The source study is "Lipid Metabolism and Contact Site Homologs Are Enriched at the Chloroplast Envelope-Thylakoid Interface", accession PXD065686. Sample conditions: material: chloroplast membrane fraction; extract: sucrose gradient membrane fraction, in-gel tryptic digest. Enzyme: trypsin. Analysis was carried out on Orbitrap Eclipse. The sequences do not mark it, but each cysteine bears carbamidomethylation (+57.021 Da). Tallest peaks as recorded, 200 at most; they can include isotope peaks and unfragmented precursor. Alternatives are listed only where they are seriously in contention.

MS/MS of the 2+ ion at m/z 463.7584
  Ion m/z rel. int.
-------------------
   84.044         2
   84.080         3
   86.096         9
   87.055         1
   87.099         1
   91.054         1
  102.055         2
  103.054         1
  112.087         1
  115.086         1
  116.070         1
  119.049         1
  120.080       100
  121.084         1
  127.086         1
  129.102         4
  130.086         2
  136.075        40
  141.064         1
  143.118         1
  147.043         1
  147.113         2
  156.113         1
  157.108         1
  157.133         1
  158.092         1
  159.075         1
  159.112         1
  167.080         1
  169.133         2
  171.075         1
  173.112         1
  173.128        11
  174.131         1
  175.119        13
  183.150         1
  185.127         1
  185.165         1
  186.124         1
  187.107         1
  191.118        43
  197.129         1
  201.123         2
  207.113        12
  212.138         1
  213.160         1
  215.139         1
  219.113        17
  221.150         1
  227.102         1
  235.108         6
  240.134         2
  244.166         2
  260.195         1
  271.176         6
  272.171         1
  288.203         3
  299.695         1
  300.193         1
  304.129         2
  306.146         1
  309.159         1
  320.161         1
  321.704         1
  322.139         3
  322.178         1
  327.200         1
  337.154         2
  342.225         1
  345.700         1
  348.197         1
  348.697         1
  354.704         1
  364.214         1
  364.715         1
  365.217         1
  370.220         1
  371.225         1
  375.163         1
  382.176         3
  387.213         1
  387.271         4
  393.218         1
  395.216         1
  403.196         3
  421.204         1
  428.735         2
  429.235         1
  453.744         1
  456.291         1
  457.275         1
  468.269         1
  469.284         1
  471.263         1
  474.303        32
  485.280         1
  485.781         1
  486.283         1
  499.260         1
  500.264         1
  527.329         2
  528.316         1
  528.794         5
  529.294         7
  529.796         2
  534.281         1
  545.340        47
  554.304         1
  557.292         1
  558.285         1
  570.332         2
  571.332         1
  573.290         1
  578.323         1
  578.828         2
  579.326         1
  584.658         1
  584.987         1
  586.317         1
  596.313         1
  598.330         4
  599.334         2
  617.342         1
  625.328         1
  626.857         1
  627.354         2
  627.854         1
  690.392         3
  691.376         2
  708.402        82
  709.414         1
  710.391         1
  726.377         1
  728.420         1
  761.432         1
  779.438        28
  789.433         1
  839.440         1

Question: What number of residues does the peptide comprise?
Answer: Its length is 8 residues.

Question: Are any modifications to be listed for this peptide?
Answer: None to report.

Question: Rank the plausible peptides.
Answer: FAYASVIR (99%)

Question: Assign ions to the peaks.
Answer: 86.096 is imm L/I, 87.099 is imm L/I iso1, 112.087 is imm R-NH3, 120.080 is imm F, 121.084 is imm F iso1, 136.075 is imm Y, 141.064 is internal AS-H2O, 157.108 is y1-H2O, 158.092 is y1-NH3, 159.075 is internal AS, 159.112 is internal SV-CO, 175.119 is y1, 185.165 is internal VI-CO, 187.107 is internal SV, 191.118 is a2, 207.113 is internal AY-CO, 213.160 is internal VI, 219.113 is b2, 235.108 is internal AY, 271.176 is y2-NH3, 288.203 is y2, 300.193 is internal SVI, 304.129 is internal YAS-H2O, 306.146 is internal AYA, 322.139 is internal YAS, 345.700 is y6-H2O++, 354.704 is y6++, 371.225 is internal ASVI, 382.176 is b3, 387.271 is y3, 456.291 is y4-H2O, 457.275 is y4-NH3, 474.303 is y4, 527.329 is y5-H2O, 528.316 is y5-NH3, 545.340 is y5, 690.392 is y6-H2O, 691.376 is y6-NH3, 708.402 is y6, 761.432 is y7-H2O, 779.438 is y7

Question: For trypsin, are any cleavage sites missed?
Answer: No site was missed.

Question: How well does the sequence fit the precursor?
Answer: Theoretical m/z 463.7584; mass error +0.1 ppm.

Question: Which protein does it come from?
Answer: quinol--cytochrome-c reductase (KIW84_033120, A0A9D4XW23, Pisum sativum), residues 157 to 164.